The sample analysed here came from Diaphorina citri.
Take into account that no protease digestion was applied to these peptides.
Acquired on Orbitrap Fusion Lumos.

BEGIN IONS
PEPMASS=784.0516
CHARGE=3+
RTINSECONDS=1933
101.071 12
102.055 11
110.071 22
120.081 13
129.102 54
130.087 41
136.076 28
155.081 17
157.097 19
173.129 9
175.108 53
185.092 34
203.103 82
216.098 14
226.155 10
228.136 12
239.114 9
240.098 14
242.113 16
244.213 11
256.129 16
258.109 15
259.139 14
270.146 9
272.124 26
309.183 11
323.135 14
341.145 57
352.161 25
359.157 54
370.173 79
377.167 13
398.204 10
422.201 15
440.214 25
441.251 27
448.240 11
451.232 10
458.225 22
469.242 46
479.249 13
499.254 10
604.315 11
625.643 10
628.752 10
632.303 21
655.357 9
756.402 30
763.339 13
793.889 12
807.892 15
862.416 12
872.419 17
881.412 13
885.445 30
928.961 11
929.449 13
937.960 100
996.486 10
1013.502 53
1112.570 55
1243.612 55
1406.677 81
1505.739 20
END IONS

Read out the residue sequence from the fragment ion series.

For precursor m/z 784.0516 and charge 3+: neutral mass 2349.133 Da.

y ladder as read from the C-terminus, with water plus a proton (19.018) as the base:
y 398.204: +379.186 = a gap (residues unknown)
y 499.254: +101.050 = T
y 655.357: +156.103 = R
y 756.402: +101.045 = T
y 885.445: +129.043 = E
y 1013.502: +128.057 = Q
y 1112.570: +99.068 = V
y 1243.612: +131.042 = M
y 1406.677: +163.065 = Y
y 1505.739: +99.062 = V
Interval from the last y ion to the full peptide (MH+): 844.40 = a gap (residues unknown)

With a proton (1.007) as the starting point, the b ladder from the N-terminus reads:
b2 203.103: +202.096 = tentatively A + M, or C + V, or T + T, order unknown
b4 377.167: +174.064 = tentatively A + C, or S + S, order unknown

Joining the ladders at b 377.167 and y 1505.739: 468.24 = a gap (residues unknown)

From these steps alone: [202.096][174.064][468.24]VYMVQETRT[379.186].

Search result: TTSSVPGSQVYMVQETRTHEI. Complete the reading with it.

TT weighs 202.095, for the gap of 202.096.
SS weighs 174.064, for the gap of 174.064.
VPGSQ weighs 468.233, for the gap of 468.24.
HEI weighs 379.186, for the gap of 379.186.
Whole peptide: calculated 2349.127 Da, measured 2349.133.

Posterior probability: 0.99
Explained peaks: 101.071 Q immonium, 102.055 E immonium, 110.071 H immonium, 136.076 Y immonium, 155.081 PG internal, 175.108 a(2), 185.092 b(2)-H2O, 203.103 b(2), 216.098 SQ internal, 228.136 QV internal, 239.114 TH internal, 240.098 QE-H2O internal, 242.113 PGS internal, 258.109 QE internal, 272.124 b(3)-H2O, 359.157 b(4)-H2O, 370.173 PGSQ internal, 377.167 b(4), 398.204 y(3), 458.225 b(5)-H2O, 469.242 PGSQV internal, 499.254 y(4), 632.303 PGSQVY internal, 655.357 y(5), 756.402 y(6), 885.445 y(7), 928.961 y(16)-H2O^2, 929.449 y(16)-NH3^2, 937.960 y(16)^2, 996.486 y(8)-NH3, 1013.502 y(8), 1112.570 y(9), 1243.612 y(10), 1406.677 y(11), 1505.739 y(12)